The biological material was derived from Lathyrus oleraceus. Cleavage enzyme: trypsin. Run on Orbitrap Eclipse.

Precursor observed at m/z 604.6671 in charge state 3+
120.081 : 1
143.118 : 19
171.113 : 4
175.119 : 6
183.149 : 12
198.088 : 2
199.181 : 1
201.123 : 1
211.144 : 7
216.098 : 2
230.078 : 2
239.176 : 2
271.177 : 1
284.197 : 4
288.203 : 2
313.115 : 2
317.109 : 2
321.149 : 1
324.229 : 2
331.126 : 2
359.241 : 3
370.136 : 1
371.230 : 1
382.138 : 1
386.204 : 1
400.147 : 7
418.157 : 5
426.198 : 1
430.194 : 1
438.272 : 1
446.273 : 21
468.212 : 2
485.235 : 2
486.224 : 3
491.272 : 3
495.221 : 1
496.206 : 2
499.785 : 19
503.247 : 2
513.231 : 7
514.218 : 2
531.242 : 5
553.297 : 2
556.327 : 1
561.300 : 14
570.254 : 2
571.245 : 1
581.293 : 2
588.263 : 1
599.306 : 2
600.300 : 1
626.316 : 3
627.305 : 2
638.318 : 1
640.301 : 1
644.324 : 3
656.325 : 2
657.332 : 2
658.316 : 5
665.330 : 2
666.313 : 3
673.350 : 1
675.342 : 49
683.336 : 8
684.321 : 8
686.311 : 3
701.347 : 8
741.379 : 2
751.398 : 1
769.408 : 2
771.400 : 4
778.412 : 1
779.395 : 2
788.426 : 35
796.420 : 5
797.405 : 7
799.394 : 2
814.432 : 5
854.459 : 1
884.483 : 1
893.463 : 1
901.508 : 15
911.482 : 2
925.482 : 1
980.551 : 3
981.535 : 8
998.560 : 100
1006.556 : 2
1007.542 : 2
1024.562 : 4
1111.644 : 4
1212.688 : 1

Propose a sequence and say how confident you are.
- GLLSDNTLPLLNDSALR - 99%

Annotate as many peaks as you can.
998.560 → y9+
675.342 → y6+
788.426 → y7+
446.273 → y4+
143.118 → a2+
499.785 → y9++
901.508 → y8+
561.300 → y5+
183.149 → internal LP-CO
981.535 → y9-NH3+
701.347 → b7+
684.321 → b7-NH3+
683.336 → b7-H2O+
211.144 → internal LP
797.405 → b8-NH3+
175.119 → y1+
796.420 → b8-H2O+
418.157 → internal SDNT
658.316 → y6-NH3+
814.432 → b8+
284.197 → b3+
171.113 → b2+
771.400 → y7-NH3+
1111.644 → y10+
1024.562 → b10+
359.241 → y3+
980.551 → y9-H2O+
491.272 → y9-NH3++
553.297 → internal PLLND
911.482 → b9+
230.078 → internal DN
313.115 → internal DNT-H2O
324.229 → internal LPL
1007.542 → b10-NH3+
216.098 → internal NT
1006.556 → b10-H2O+
331.126 → internal DNT
198.088 → internal NT-H2O
317.109 → internal SDN
657.332 → y6-H2O+
288.203 → y2+
884.483 → y8-NH3+
673.350 → a7+
438.272 → internal PLLN
600.300 → b6+
201.123 → internal LS
371.230 → b4+
271.177 → y2-NH3+
556.327 → y10++
430.194 → internal LSDN
386.204 → y7-NH3++
1212.688 → y11+